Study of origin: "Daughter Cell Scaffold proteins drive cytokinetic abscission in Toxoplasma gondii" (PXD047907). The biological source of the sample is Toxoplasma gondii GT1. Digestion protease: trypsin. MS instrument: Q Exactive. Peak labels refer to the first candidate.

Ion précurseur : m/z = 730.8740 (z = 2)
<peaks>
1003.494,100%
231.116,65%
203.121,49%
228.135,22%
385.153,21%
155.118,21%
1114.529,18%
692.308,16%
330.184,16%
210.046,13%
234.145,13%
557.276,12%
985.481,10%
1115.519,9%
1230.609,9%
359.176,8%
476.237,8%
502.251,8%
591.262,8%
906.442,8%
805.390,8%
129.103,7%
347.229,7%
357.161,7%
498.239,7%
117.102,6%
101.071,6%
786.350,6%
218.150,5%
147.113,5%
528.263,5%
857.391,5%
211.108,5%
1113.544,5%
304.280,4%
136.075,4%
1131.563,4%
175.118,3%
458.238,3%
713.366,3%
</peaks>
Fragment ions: 147.113: y1 +K; 218.150: y2 +A; 476.237: y4 +EE; 591.262: y5 +D; 692.308: y6 +T; 805.390: y7 +L; 906.442: y8 +T; 1003.494: y9 +P; 502.251: y9(2+); 1131.563: y10 +Q; 231.116: b2 +VM; 330.184: b3 +V; 129.103: y1-H2O; 985.481: y9-H2O; 1113.544: y10-H2O; 557.276: y10-H2O(2+); 203.121: a2; 228.135: internal-VQ; 359.176: internal-MVQ; 528.263: internal-PTLTD; 101.071: Imm-Q
Suggested sequence: VMVQPTLTDEEAK - 99%
Modified residues: none; Calculated mass: 1459.7228 Da; Mass error: +7.3 ppm; Matched intensity: 69%; Backbone bonds with an ion: 10 of 12; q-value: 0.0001; Organism: Toxoplasma gondii; Precursor neutral mass: 1459.733 Da